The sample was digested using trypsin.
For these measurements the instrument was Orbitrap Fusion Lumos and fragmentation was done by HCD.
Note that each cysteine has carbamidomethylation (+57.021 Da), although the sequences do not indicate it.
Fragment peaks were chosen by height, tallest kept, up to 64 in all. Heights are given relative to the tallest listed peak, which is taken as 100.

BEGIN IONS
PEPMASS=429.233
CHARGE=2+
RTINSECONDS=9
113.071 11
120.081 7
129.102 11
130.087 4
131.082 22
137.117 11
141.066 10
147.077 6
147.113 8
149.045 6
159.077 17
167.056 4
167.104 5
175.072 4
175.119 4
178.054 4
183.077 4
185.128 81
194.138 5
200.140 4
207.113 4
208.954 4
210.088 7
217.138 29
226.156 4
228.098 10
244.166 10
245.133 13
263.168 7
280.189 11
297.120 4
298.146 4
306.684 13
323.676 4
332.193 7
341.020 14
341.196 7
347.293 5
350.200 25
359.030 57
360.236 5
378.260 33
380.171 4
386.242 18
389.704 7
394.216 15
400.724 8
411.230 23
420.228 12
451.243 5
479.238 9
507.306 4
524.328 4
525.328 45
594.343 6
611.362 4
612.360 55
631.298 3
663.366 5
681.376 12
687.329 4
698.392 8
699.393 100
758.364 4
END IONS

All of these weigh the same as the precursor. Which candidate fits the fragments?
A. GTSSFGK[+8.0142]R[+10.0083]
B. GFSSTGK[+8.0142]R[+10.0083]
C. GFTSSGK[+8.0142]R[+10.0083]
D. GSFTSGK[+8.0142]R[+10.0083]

(A)
Ion types: b and y; matched: 10 for A, 3 for B, 3 for C and 3 for D.

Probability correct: 99%
What each peak is: {"imm(F)": 120.081, "a2": 131.082, "b2-H2O": 141.066, "SS-CO internal": 147.077, "b2": 159.077, "SS internal": 175.072, "y1": 185.128, "GK[+8.0142] internal": 194.138, "b3-H2O": 228.098, "y4^2": 263.168, "y5^2": 306.684, "y6-H2O^2": 341.196, "y6^2": 350.200, "y3": 378.260, "y7^2": 400.724, "prec-H2O^2": 420.228, "y4": 525.328, "y5": 612.360, "y6-H2O": 681.376, "y6": 699.393}